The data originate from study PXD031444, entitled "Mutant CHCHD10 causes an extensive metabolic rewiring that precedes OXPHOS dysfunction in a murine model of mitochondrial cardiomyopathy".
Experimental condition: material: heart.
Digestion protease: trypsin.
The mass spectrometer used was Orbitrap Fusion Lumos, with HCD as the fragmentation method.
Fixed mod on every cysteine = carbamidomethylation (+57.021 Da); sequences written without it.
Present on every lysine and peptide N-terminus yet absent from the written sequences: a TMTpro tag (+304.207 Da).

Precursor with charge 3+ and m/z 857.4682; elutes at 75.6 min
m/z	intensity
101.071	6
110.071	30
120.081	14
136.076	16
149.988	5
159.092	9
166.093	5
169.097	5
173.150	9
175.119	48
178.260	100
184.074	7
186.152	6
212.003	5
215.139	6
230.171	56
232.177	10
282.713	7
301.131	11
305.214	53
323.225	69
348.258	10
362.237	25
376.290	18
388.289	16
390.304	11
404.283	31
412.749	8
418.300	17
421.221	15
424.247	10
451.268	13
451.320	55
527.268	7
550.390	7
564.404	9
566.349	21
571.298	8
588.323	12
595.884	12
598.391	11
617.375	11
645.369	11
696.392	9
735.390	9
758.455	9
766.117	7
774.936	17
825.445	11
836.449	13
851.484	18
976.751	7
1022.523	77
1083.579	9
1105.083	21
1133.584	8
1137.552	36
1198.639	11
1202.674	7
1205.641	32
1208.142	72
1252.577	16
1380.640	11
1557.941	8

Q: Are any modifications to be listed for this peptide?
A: No, nothing to report.

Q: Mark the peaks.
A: 175.119 -> y1 +R; 451.268 -> y3 +YL; 588.323 -> y4 +H; 735.390 -> y5 +F; 836.449 -> y6 +T; 1022.523 -> y7 +W; 1137.552 -> y8 +D; 1252.577 -> y9 +D; 1380.640 -> y10 +Q; 1105.083 -> y14(2+); 362.237 -> b1 +G; 645.369 -> b3 +PW; 758.455 -> b4 +L; 595.884 -> b5(2+) +K; 774.936 -> b8(2+) +QDD; 1198.639 -> b14(2+); 571.298 -> y4-NH3; 1133.584 -> b13-NH3(2+); 617.375 -> a3; 101.071 -> Q immonium; 110.071 -> H immonium; 120.081 -> F immonium; 136.076 -> Y immonium; 159.092 -> W immonium; 305.214 -> intact tag

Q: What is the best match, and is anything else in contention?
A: GPWLKQDDWTFHYLR
Confidence: confident
Lower-ranked matches: n/a